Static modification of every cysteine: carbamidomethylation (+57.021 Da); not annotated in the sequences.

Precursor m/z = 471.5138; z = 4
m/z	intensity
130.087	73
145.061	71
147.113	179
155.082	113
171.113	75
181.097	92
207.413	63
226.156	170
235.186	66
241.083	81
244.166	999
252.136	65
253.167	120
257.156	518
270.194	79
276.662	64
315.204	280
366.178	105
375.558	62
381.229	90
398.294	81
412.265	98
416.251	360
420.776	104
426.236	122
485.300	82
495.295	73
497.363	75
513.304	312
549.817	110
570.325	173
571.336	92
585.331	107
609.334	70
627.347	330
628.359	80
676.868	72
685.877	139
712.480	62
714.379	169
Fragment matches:
147.113 y1
244.166 y2
315.204 y3
416.251 y4
513.304 y5
257.156 y5(2+)
570.325 y6
627.347 y7
714.379 y8
270.194 b2
398.294 b3
497.363 b4
712.480 b6
420.776 b7(2+)
485.300 b8(2+)
549.817 b9(2+)
585.331 b10(2+)
685.877 b13(2+)
130.087 y1-NH3
226.156 y2-H2O
495.295 y5-H2O
276.662 y6-H2O(2+)
609.334 y7-H2O
253.167 b2-NH3
412.265 b7-NH3(2+)
676.868 b13-H2O(2+)
145.061 int SG
155.082 int GP
Hits:
1. LRKVSKQEEASGGPTAPK (prob. 99%)
Mods: none
Chemical formula: C80H139N25O27
Monoisotopic mass: 1882.0272 Da
Error: -0.6 ppm
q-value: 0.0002
Taxon: Homo sapiens
Order taken from the database: L1-R2, S5-K6

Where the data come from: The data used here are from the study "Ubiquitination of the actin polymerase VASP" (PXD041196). The sample originates from Homo sapiens. Recorded for this sample: strain: HEK293; material: immunoprecipitated Myc-VASP gel band; genotype: overexpression of Myc-tagged human VASP; treatment: MG-132; dose: 10 µM; time: 1 h; extract: Myc immunoprecipitation. Proteins were proteolysed with trypsin. Measured on Q Exactive HF (HCD).